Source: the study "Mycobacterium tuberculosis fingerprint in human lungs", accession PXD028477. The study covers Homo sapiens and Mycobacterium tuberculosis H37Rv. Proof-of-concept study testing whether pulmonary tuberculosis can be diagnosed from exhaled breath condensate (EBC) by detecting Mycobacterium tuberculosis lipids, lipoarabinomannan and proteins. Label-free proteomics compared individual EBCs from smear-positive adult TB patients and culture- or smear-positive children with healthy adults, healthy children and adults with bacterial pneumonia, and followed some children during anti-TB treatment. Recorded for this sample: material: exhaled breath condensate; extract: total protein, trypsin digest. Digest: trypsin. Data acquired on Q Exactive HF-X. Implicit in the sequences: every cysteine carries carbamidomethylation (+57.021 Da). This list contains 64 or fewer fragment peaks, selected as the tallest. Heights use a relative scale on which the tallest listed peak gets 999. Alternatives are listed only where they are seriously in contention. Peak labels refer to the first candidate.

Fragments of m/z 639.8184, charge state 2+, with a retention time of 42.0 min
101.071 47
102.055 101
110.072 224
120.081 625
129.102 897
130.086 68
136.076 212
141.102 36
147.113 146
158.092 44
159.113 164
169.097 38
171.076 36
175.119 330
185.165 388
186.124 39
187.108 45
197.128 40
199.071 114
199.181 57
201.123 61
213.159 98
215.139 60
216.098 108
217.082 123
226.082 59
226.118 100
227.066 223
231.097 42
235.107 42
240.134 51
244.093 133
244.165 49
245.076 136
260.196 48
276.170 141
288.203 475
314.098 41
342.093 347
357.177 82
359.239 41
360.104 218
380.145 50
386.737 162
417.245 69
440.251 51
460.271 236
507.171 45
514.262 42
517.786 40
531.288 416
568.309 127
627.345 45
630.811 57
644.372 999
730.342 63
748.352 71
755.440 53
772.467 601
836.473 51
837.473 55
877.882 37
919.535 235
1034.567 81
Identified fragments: y(1) = 175.119, y(2) = 288.203, y(3) = 417.245, y(4) = 531.288, y(5) = 644.372, y(6) = 772.467, y(6)^2 = 386.737, y(7) = 919.535, y(7)^2 = 460.271, y(8) = 1034.567, y(8)^2 = 517.786, y(9)^2 = 568.309, b(2) = 245.076, b(3) = 360.104, b(4) = 507.171, b(6) = 748.352, y(1)-NH3 = 158.092, y(4)-NH3 = 514.262, y(5)-NH3 = 627.345, y(6)-NH3 = 755.440, b(2)-H2O = 227.066, b(3)-H2O = 342.093, b(6)-H2O = 730.342, a(2) = 217.082, precursor-H2O^2 = 630.811, NE-CO internal = 216.098, NE-H2O internal = 226.082, NE internal = 244.093, FK internal = 276.170, LNE internal = 357.177, imm. E = 102.055, imm. F = 120.081
Best candidate: [+27.9949]-DTDFKLNELR
Reliability: fairly high
Mods: formylation on the N-terminus
Elemental formula: C55H87N15O20
Backbone bonds with an ion: 9 of 9
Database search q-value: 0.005
Neutral mass: 1277.622 Da
Order not fixed by the main ion series: none